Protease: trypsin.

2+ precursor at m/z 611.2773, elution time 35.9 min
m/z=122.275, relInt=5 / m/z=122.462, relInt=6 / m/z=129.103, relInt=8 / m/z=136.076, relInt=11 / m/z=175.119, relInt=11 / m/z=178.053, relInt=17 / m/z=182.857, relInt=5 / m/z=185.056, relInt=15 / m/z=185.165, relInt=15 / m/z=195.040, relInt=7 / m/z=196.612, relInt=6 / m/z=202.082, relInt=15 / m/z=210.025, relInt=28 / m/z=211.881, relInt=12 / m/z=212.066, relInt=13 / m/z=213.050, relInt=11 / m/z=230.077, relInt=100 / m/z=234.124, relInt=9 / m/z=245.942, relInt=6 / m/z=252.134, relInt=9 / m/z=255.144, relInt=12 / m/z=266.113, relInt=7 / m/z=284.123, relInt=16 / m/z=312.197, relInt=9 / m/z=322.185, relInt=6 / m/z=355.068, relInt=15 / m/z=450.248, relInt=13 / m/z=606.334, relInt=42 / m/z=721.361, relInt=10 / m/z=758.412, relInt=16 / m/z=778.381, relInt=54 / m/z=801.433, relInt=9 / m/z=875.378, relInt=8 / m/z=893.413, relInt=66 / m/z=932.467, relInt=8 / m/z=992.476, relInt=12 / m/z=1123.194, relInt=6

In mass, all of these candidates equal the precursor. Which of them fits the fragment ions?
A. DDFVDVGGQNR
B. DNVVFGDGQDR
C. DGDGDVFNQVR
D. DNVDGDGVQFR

The answer is D.

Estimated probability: 99%
Fragment ions: y1 (175.119); a2 (202.082); b2-H2O (212.066); b2-NH3 (213.050); b2 (230.077); y2 (322.185); y3 (450.248); y5 (606.334); y6 (721.361); y7 (778.381); y8 (893.413); y9 (992.476)